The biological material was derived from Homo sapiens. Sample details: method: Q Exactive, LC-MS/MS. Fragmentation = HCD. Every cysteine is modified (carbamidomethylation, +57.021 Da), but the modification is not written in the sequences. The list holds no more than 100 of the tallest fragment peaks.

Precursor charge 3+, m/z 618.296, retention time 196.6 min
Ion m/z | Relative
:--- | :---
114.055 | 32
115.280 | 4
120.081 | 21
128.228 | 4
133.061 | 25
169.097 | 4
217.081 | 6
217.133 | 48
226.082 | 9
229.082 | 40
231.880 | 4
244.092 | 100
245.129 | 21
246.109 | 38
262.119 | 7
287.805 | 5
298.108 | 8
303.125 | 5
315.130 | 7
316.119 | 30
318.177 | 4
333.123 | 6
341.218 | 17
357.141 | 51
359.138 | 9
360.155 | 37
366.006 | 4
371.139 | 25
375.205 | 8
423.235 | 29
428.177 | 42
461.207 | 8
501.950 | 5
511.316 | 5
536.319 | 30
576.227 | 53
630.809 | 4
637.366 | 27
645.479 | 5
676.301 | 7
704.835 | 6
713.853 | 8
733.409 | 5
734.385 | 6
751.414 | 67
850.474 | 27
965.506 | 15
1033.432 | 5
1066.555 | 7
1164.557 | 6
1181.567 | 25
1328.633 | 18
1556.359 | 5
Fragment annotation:
423.235  y3+
536.319  y4+
637.366  y5+
751.414  y6+
850.474  y7+
965.506  y8+
1066.555  y9+
1181.567  y10+
1328.633  y11+
114.055  b1+
229.082  b2+
357.141  b3+
428.177  b4+
733.409  y6-H2O+
734.385  y6-NH3+
1164.557  y10-NH3+
704.835  y12-NH3++
169.097  internal AP
217.081  internal DT
217.133  internal PF-CO
244.092  internal DQ
245.129  internal PF
315.130  internal DQA
360.155  internal PFD
576.227  internal PFDTD
120.081  immonium F
Sequence: (ac)-ADQAPFDTDVNTLTRF
Match confidence: 0.99
Calculated monoisotopic mass: 1851.8639 Da | Explained intensity: 73% | Bond coverage: 13 of 15 | Species: Homo sapiens | Residues the ladder does not order: T14-F16